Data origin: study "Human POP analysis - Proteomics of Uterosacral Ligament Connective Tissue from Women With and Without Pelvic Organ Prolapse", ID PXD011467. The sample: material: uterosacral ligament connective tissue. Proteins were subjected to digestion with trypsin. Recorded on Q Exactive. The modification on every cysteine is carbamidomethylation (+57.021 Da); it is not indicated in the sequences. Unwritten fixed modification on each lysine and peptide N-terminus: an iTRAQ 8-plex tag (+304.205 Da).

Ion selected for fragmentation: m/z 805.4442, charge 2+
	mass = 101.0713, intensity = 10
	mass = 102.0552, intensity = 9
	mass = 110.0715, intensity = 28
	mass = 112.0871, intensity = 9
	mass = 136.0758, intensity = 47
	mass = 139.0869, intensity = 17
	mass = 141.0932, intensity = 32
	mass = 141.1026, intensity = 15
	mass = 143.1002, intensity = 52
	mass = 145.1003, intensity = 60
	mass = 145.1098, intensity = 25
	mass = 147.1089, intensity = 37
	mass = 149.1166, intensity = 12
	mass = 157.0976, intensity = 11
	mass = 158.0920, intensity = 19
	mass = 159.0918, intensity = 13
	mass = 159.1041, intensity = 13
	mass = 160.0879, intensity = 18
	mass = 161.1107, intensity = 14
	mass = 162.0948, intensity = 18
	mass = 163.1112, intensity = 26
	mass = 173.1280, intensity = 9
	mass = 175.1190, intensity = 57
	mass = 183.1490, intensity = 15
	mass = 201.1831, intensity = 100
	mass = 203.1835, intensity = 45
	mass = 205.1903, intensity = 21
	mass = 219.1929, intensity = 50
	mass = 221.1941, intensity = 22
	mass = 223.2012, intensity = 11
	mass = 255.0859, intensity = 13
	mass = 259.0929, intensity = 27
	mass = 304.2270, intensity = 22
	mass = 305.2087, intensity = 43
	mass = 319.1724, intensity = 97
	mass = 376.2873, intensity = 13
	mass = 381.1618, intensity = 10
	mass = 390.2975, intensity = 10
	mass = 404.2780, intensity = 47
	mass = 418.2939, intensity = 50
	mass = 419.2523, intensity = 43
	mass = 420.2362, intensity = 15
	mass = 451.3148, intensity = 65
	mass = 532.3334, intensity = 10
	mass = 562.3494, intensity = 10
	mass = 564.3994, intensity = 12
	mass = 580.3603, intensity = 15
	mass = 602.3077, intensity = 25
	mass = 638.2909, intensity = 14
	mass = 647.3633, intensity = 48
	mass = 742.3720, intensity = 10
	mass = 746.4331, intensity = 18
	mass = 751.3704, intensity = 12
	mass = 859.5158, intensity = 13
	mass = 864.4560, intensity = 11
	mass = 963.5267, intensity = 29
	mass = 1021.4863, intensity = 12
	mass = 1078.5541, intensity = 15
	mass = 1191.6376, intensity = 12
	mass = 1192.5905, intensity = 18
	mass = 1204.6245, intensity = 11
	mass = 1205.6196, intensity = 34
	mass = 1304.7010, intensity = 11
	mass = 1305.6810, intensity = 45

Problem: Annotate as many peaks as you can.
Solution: 175.1190 y1; 319.1724 y3; 638.2909 y6; 751.3704 y7; 864.4560 y8; 963.5267 y9; 1078.5541 y10; 1191.6376 y11; 419.2523 b1; 532.3334 b2; 647.3633 b3; 746.4331 b4; 859.5158 b5; 158.0920 y1-NH3; 112.0871 imm R-NH3

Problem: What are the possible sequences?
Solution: NLDVILGFDGSR (0.99)

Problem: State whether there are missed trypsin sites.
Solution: It has none.

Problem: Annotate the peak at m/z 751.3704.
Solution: Identity of m/z 751.3704: y7 - the last 7 residues (LGFDGSR), charge 1+.

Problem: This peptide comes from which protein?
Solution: Collagen alpha-3(VI) chain (COL6A3, P12111), residues 1836 to 1847.

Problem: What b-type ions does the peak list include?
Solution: b1, b2, b3, b4 and b5.